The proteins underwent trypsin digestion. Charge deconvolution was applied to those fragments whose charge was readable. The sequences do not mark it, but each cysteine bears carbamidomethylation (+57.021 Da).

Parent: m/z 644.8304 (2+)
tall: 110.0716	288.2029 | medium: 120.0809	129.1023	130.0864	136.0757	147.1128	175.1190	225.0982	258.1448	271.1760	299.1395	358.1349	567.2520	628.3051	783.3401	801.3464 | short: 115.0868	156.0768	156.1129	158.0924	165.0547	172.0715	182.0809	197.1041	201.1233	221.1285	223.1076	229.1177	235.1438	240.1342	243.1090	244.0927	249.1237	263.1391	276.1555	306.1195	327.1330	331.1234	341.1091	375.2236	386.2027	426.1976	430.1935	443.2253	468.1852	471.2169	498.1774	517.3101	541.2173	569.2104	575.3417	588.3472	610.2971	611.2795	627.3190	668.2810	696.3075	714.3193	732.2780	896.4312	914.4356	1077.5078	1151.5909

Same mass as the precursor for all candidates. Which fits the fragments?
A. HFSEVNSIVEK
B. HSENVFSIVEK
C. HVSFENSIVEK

The answer is B. Match counts for b and y ions: 8 for A, 11 for B and 8 for C.

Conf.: near certain, 99%
Ions assigned: immonium H at 110.0716, immonium F at 120.0809, y_1-H2O+ at 129.1023, y_1-NH3+ at 130.0864, y_1+ at 147.1128, a_2+ at 197.1041, b_2+ at 225.0982, y_2-H2O+ at 258.1448, y_2+ at 276.1555, int. SEN at 331.1234, y_3+ at 375.2236, int. SENV at 430.1935, b_4+ at 468.1852, b_5+ at 567.2520, y_5+ at 575.3417, b_6-H2O+ at 696.3075, b_6+ at 714.3193, b_7-H2O+ at 783.3401, b_7+ at 801.3464, b_8-H2O+ at 896.4312, b_8+ at 914.4356, y_10+ at 1151.5909